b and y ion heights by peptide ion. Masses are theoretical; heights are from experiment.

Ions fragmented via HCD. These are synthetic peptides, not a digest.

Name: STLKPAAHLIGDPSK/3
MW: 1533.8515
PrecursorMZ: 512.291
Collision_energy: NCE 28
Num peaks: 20
147.113 19 y_1
189.087 8 b_2
234.145 7 y_2
331.198 95 y_3
365.211 2 y_7++
403.730 45 b_8++
433.740 4 y_8++
460.272 27 b_9++
503.246 30 y_5
516.814 12 b_10++
553.304 33 y_11++
602.838 100 b_12++
616.330 30 y_6
617.351 16 y_12++
669.393 12 b_7
673.893 6 y_13++
694.880 6 b_14++
724.417 3 y_14++
729.414 18 y_7
806.452 7 b_8

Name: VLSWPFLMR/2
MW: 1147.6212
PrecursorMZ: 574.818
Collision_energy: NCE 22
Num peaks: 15
175.119 4 y_1
213.160 53 b_2
300.192 17 b_3
306.159 2 y_2
332.186 6 y_5++
419.243 2 y_3
425.226 7 y_6++
468.742 6 y_7++
486.271 7 b_4
525.284 6 y_8++
566.312 20 y_4
663.365 93 y_5
849.444 18 y_6
936.476 100 y_7
1049.560 5 y_8

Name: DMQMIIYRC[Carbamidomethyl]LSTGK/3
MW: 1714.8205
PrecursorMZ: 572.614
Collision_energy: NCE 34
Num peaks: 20
147.113 62 y_1
204.134 45 y_2
247.075 33 b_2
305.182 27 y_3
375.133 35 b_3
392.214 24 y_4
411.219 8 y_7++
492.750 34 y_8++
505.298 3 y_5
506.174 6 b_4
549.292 74 y_9++
605.834 70 y_10++
619.258 4 b_5
665.329 5 y_6
671.354 100 y_11++
735.384 71 y_12++
821.430 8 y_7
984.493 14 y_8
1097.577 17 y_9
1210.661 7 y_10

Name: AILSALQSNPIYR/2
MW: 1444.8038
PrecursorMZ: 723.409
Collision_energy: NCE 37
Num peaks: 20
175.119 30 y_1
185.128 100 b_2
298.213 18 b_3
338.182 19 y_2
385.245 13 b_4
451.266 3 y_3
456.282 11 b_5
495.772 1 y_8++
531.291 26 y_9++
548.319 59 y_4
569.366 2 b_6
662.362 26 y_5
749.394 87 y_6
784.456 1 b_8
877.453 87 y_7
990.537 75 y_8
1061.574 43 y_9
1148.606 77 y_10
1261.690 27 y_11
1271.699 1 b_12

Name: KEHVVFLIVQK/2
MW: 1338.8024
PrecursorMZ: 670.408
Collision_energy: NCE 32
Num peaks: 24
147.113 100 y_1
258.145 93 b_2
275.171 60 y_2
374.240 62 y_3
374.242 62 y_6++
395.204 30 b_3
427.250 33 b_7++
473.310 17 y_8++
483.792 33 b_8++
487.324 15 y_4
494.272 32 b_4
533.326 12 b_9++
541.840 67 y_9++
593.341 35 b_5
600.408 12 y_5
740.409 25 b_6
747.476 30 y_6
846.545 53 y_7
853.493 88 b_7
945.613 21 y_8
966.577 91 b_8
1065.646 53 b_9
1082.672 13 y_9
1193.704 8 b_10

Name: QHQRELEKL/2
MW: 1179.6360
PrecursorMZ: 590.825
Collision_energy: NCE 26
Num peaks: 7
260.197 88 y_2
266.125 23 b_2
525.278 90 b_8++
526.796 28 y_8++
792.411 39 b_6
915.526 41 y_7
921.454 100 b_7

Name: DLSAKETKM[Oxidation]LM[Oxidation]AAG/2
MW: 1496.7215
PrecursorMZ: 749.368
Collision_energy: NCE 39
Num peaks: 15
147.076 13 y_2
218.114 6 y_3
229.118 100 b_2
316.150 51 b_3
365.149 9 y_4
387.187 8 b_4
437.237 5 b_8++
478.233 5 y_5
510.755 4 b_9++
515.282 8 b_5
644.325 31 b_6
745.373 17 b_7
854.411 3 y_8
873.468 17 b_8
1111.549 3 y_10